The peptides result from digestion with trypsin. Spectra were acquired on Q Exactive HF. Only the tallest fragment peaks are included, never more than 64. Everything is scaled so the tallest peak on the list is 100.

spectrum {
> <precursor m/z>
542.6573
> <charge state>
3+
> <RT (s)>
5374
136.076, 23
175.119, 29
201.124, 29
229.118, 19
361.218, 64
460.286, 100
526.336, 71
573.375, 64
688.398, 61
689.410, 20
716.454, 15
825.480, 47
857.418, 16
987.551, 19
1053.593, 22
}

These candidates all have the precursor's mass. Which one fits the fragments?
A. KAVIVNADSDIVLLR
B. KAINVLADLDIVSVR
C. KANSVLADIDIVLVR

Answer: B
The b and y ions that match come to 1 for A, 9 for B and 1 for C.

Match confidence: almost certain, 99%
Annotation: 175.12 is y1; 201.12 is int. DL-CO; 229.12 is int. DL; 361.22 is y3; 460.29 is y4; 526.34 is b5; 573.38 is y5; 688.40 is y6; 825.48 is b8; 987.55 is y9; 1053.59 is b10